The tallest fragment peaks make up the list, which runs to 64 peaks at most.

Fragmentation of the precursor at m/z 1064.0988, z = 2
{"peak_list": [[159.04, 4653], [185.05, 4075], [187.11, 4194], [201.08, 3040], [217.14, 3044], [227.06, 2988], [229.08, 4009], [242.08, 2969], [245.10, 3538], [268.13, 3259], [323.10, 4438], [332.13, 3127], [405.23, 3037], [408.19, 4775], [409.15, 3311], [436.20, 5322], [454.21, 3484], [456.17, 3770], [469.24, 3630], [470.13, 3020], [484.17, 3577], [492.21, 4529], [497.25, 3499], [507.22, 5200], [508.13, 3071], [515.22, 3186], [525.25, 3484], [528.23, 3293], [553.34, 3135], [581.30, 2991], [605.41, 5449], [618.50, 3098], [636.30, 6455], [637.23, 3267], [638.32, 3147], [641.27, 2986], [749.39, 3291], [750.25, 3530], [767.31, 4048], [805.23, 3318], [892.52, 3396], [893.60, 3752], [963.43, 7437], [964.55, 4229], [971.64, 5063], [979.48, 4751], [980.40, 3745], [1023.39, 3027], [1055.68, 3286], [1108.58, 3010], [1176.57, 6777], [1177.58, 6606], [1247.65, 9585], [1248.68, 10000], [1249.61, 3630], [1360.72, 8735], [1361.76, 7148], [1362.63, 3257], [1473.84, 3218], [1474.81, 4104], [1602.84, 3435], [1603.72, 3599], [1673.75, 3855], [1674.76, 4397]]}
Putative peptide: EGPGLAELLANVASSILSHIK[Label:13C(6)15N(2)] (prob. 0.99)
Mods: a heavy SILAC label on K21
Molecular formula: C88[13C]6H159N23[15N]2O30
Precursor mass error: +0.2 ppm
Cleavages seen: 13 of 20
Taxon: Homo sapiens
Residues the ladder does not order: E1-G2, P3-L5, N11-V12, S14-I16, I20-K21
Marked peaks:
- 268.13: y2+
- 405.23: y3+
- 492.21: y4+
- 605.41: y5+
- 892.52: y8+
- 963.43: y9+
- 1176.57: y11+
- 1247.65: y12+
- 1360.72: y13+
- 1473.84: y14+
- 1602.84: y15+
- 1673.75: y16+
- 187.11: b2+
- 454.21: b5+
- 525.25: b6+
- 767.31: b8+
- 323.10: b4-H2O+
- 507.22: b6-H2O+
- 159.04: a2+
- 964.55: y9+ iso1
- 1361.76: y13+ iso1
- 1603.72: y15+ iso1
- 1674.76: y16+ iso1

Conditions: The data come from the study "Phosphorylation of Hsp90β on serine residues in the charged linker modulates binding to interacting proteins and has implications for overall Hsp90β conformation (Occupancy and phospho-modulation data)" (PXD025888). Species: Homo sapiens. The peptides were measured on Orbitrap Fusion. Low-resolution MS/MS; allow 0.5 m/z on fragment masses.